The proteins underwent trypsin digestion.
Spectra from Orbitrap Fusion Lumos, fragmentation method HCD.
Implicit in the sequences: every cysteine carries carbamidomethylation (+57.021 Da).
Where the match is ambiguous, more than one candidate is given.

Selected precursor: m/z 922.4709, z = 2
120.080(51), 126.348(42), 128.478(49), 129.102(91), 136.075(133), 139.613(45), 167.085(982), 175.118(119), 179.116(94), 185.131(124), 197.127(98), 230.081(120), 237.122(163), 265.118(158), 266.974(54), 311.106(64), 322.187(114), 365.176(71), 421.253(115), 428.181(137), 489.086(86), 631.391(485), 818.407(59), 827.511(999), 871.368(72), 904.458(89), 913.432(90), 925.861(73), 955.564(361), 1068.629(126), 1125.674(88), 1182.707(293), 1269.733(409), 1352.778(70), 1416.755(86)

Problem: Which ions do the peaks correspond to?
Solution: 175.118 is y1 +R, 322.187 is y2 +F, 421.253 is y3 +V, 631.391 is y5 +PI, 827.511 is y7 +PV, 955.564 is y8 +Q, 1125.674 is y10 +GL, 1182.707 is y11 +G, 1269.733 is y12 +S, 1416.755 is y13 +M[Oxidation], 265.118 is b2 +TY, 428.181 is b3 +Y, 871.368 is b8-H2O, 237.122 is a2, 197.127 is internal PV, 311.106 is internal YM[Oxidation], 120.080 is imm F, 136.075 is imm Y

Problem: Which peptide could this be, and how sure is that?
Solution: TYYM[Oxidation]SGGLQPVPIVFR, probability 99%

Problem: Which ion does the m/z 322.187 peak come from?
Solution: The annotation at m/z 322.187 is y2, which stands for the last 2 residues (FR), charge 1+.

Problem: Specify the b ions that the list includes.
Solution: b2 and b3.

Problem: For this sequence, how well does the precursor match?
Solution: Calculated m/z 922.4742 implies an error of -3.6 ppm.

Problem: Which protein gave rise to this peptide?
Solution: Pyruvate dehydrogenase E1 component subunit beta, mitochondrial (PDHB, P11177), residues 130 to 145.